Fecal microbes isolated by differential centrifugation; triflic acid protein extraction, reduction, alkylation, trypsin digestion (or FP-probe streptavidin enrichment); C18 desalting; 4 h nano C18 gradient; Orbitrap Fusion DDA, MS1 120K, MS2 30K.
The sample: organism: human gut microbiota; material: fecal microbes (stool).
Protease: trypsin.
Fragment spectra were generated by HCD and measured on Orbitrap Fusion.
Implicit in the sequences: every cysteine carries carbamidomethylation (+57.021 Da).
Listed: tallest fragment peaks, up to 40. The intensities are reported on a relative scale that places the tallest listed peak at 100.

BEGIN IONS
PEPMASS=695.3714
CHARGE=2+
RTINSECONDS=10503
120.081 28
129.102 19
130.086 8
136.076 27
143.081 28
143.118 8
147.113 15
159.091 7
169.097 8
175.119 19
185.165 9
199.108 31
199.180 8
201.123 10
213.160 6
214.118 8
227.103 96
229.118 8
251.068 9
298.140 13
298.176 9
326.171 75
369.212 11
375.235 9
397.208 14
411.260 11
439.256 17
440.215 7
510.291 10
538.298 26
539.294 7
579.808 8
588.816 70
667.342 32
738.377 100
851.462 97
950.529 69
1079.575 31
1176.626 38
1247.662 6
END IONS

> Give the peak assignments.
136.076 imm(Y)
143.081 b1
169.097 internal AP
175.119 y1
185.165 internal VI-CO
199.108 internal PE-CO
201.123 internal TV
213.160 internal VI
214.118 b2
227.103 internal PE
229.118 internal EV
298.140 internal APE
326.171 internal PEV
375.235 y3
397.208 internal APEV
439.256 internal PEVI
440.215 b4
510.291 internal PEVIA
538.298 y4
579.808 y10-H2O++
588.816 y10++
667.342 y5
738.377 y6
851.462 y7
950.529 y8
1079.575 y9
1176.626 y10
1247.662 y11

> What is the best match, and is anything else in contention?
(+43.01)-VAPEVIAEYTVR (fairly confident)

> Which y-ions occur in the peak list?
y1, y3, y4, y5, y6, y7, y8, y9, y10 and y11.

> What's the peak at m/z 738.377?
Ion: y6. m/z: 738.377. Corresponds to the last 6 residues (AEYTVR), charge 1+.

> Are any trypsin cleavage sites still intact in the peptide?
No missed cleavages.